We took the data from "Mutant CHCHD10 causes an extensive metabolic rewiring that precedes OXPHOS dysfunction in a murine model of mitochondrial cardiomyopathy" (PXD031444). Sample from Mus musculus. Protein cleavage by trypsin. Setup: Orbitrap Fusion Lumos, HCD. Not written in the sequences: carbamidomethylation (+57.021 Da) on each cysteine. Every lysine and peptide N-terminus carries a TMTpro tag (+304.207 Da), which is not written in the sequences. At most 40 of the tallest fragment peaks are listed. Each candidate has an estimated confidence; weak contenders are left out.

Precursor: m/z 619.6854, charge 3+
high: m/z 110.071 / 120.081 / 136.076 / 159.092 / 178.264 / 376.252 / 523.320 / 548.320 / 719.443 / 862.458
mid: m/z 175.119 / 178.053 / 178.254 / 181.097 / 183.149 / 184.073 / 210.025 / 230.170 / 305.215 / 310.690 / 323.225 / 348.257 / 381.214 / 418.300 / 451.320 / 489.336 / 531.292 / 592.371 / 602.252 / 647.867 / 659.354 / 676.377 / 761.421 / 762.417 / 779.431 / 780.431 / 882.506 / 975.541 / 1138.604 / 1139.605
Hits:
1. AFPVYLWQPYLR (0.99)
Mods: only the fixed ones
Molecular formula: C87[13C]7H134N18[15N]2O19
Precursor error: +1.8 ppm
Bonds covered: 8 of 11
Protein: Protein Niban 1 (Niban1, Q3UW53)
Stretches of unproven order: P3-V4, P9-L11
Assignments:
523.320 → b2
136.076 → Y immonium
719.443 → b4
548.320 → y4
159.092 → W immonium
862.458 → y6
120.081 → F immonium
376.252 → b1
882.506 → b5
348.257 → a1
676.377 → y5
175.119 → y1
1139.605 → y8 13C
305.215 → tag ion
975.541 → y7
1138.604 → y8
531.292 → y4-NH3
659.354 → y5-NH3